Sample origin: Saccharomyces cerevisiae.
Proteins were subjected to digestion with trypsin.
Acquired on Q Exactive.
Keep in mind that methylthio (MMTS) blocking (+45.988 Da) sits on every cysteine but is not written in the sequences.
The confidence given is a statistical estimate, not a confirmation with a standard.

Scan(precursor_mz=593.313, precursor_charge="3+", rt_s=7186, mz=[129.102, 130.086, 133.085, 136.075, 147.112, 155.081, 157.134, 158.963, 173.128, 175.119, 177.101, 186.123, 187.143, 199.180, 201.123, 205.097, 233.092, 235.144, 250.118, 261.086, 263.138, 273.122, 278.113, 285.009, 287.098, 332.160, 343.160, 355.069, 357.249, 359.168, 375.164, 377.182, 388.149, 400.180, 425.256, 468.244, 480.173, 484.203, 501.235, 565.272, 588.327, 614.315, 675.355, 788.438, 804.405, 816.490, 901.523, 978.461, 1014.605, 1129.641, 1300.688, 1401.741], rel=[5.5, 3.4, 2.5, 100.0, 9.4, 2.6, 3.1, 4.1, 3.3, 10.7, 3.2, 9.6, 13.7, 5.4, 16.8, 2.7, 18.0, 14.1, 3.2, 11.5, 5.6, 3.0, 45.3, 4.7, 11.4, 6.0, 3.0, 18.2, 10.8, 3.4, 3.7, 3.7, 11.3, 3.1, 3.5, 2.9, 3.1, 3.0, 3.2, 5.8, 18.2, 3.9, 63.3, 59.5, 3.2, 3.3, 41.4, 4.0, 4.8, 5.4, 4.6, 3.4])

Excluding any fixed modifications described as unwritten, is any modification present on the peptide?
No, there is none to report.

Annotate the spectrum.
- y1 +R, 175.12
- y3 +HI, 425.26
- y4 +Y, 588.33
- y5 +S, 675.36
- y6 +I, 788.44
- y7 +L, 901.52
- y8 +L, 1014.61
- y9 +D, 1129.64
- y11 +GN, 1300.69
- y12 +T, 1401.74
- b2 +YN, 278.11
- b3 +V, 377.18
- b2-17, 261.09
- b3-18, 359.17
- a2, 250.12
- int VT-28, 173.13
- int VT, 201.12
- int GND, 287.10
- int NDL, 343.16
- int GNDL, 400.18
- Y immonium, 136.08

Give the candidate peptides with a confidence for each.
  YNVTGNDLLISYHIR | 99%

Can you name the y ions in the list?
y1, y3, y4, y5, y6, y7, y8, y9, y11 and y12.